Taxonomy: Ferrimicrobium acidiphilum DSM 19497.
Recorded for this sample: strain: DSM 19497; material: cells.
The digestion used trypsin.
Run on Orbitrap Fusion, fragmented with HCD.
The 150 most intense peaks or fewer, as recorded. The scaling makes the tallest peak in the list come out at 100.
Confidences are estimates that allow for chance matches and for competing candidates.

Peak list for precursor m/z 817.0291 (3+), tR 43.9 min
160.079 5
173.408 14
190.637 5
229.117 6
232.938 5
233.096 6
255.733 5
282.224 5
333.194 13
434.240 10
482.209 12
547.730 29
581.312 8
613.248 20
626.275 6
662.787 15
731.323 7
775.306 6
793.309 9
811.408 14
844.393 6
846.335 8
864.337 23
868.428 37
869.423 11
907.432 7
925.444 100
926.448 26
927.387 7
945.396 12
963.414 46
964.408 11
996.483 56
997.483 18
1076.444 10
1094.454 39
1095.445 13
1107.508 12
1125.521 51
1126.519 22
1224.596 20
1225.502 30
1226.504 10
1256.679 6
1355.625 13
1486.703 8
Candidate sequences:
  MTSDGSDVAVMMVEAGGTEFTWK, 99%
Modified residues: none
Molecular formula: C104H161N25O37S3
Bond coverage: 14 of 22
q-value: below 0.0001
Peak assignments: 229.117 int(VE) | 233.096 b2 | 333.194 y2 | 434.240 y3 | 581.312 y4 | 775.306 b8-H2O | 793.309 b8 | 811.408 y6 | 846.335 b9-H2O | 864.337 b9 | 868.428 y7 | 869.423 y7 iso1 | 907.432 y8-H2O | 925.444 y8 | 926.448 y8 iso1 | 945.396 b10-H2O | 963.414 b10 | 996.483 y9 | 997.483 y9 iso1 | 1076.444 b11-H2O | 1094.454 b11 | 1107.508 y10-H2O | 1125.521 y10 | 1126.519 y10 iso1 | 1224.596 y11 | 1225.502 b12 | 1226.504 b12 iso1 | 1355.625 y12 | 1486.703 y13